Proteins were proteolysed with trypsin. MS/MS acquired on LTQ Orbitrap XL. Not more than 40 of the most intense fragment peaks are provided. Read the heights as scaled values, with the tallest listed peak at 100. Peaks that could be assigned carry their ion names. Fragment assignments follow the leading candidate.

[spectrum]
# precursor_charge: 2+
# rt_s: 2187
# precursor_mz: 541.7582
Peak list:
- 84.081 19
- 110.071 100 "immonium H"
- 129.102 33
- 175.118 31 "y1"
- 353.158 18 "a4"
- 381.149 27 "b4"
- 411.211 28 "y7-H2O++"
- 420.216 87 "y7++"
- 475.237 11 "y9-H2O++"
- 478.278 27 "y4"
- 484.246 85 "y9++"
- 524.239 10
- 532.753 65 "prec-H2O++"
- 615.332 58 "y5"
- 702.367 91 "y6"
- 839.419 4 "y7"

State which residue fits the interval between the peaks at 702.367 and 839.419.
The distance between the peaks is 137.052, which fits the residue mass of histidine (H), 137.059.

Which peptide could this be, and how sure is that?
DGAHSHGVFR
Estimated probability: 99%
Competing matches: none close

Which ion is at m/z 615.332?
Peak m/z 615.332 -> y5: the last 5 residues (HGVFR), charge 1+.

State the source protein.
Delta(1)-pyrroline-2-carboxylate/Delta(1)-piperideine-2-carboxylate reductase (dpkA, Q5FB93), residues 48 to 57 (other genes whose proteins hold it: 27).